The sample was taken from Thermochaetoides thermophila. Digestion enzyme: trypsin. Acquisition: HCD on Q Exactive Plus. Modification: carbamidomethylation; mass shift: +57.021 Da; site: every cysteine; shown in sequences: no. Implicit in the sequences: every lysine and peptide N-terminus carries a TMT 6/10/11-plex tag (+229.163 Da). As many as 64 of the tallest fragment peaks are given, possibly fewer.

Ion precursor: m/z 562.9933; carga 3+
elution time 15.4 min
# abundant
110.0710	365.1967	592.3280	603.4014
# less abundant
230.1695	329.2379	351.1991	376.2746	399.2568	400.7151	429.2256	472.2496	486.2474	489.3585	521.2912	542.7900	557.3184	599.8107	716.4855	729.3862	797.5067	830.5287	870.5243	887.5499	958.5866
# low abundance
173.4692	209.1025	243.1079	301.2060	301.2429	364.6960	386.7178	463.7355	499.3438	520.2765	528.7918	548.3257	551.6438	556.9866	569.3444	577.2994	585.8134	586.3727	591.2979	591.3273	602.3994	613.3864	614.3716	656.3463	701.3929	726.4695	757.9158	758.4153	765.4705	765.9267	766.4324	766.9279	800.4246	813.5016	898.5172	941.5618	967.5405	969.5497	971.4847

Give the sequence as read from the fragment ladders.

With m/z 562.9933 and charge 3+, the precursor has a neutral mass of 1685.958 Da.

The y series is read from the C-terminus and starts from water plus a proton (19.018):
y1 376.2746: +357.2568 = K(+229.16)
y2 489.3585: +113.0839 = L/I
y3 603.4014: +114.0429 = N
y4 716.4855: +113.0841 = L/I
y5 830.5287: +114.0432 = N
y6 887.5499: +57.0212 = G
y7 958.5866: +71.0367 = A
From the last y ion up to MH+: 728.38 = a gap (residues unknown)

b ions, from the N-terminus, starting at a proton (1.007):
b1 301.2060: +300.1987 = A with the terminal +229.16
b3 521.2912: +220.0852 = maybe G + Y; order not shown
b4 592.3280: +71.0368 = A
b5 729.3862: +137.0582 = H
b6 800.4246: +71.0384 = A
b8 971.4847: +171.0601 = maybe G + N; order not shown

Sequence with mass gaps: A<gap 220.0852>AHAGNLNLK. L is written for L/I.

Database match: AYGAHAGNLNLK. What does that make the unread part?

The gap of 220.0852 is YG, calculated 220.085.
Calculated mass 1685.962 Da; observed 1685.958 Da.

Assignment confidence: 99%
Fragment assignments:
| m/z | ion |
|---|---|
| 376.27 | y1 +K |
| 489.36 | y2 +L |
| 603.40 | y3 +N |
| 716.49 | y4 +L |
| 830.53 | y5 +N |
| 887.55 | y6 +G |
| 958.59 | y7 +A |
| 548.33 | y8^2 +H |
| 301.21 | b1 +A |
| 521.29 | b3 +YG |
| 592.33 | b4 +A |
| 729.39 | b5 +H |
| 365.20 | b5^2 |
| 800.42 | b6 +A |
| 400.72 | b6^2 |
| 429.23 | b7^2 +G |
| 971.48 | b8 +N |
| 486.25 | b8^2 |
| 542.79 | b9^2 +L |
| 599.81 | b10^2 +N |
| 656.35 | b11^2 +L |
| 586.37 | y3-NH3 |
| 813.50 | y5-NH3 |
| 870.52 | y6-NH3 |
| 941.56 | y7-NH3 |
| 591.30 | b10-NH3^2 |
| 701.39 | a5 |
| 556.99 | precursor-H2O^3 |
| 557.32 | precursor-NH3^3 |
| 209.10 | int(AH) |
| 243.11 | int(AGN) |
| 110.07 | H immonium |
| 230.17 | intact tag |